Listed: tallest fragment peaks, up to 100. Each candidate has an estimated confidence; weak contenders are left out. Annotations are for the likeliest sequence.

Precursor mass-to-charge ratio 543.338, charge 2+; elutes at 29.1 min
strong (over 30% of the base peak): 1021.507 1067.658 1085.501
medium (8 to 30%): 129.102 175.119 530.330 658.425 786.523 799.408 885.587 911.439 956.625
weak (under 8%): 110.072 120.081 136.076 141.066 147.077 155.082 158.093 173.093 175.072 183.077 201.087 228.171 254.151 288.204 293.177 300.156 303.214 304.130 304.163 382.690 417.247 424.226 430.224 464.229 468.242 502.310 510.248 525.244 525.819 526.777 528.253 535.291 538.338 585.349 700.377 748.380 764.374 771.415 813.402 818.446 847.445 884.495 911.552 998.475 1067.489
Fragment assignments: 786.52 y6, 658.43 y5, 885.59 y7, 530.33 y4, 175.12 y1, 956.63 y8, 417.25 y3, 173.09 a2, 201.09 b2, 158.09 y1-NH3, 911.55 b8, 183.08 b2-H2O, 300.16 b3, 304.16 y2, 538.34 b5-H2O
Candidate: EAVKKLIER - very strong, 99%
Mods: none
Formula: C48H88N14O14
Theoretical neutral mass: 1084.6604 Da
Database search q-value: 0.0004
Taxon: Homo sapiens
Neutral mass: 1084.661 Da
Residues the ladder does not order: none
Probable second peptide in the scan: SSFDM[+15.9949]AQKR, charge 2, m/z 543.26; its peaks: 175.07 b2, 303.21 y2, 502.31 y4, 764.37 y6, 911.44 y7, 998.48 y8

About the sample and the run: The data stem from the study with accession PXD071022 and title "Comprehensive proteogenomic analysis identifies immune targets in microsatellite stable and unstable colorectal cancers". Taxon: Homo sapiens. Conditions of this sample: material: primary tumor tissue (colon); clinical group: colorectal adenocarcinoma; extract: HLA class I peptides (W6/32 immunoprecipitation). Protease: none. Acquired on Orbitrap Ascend.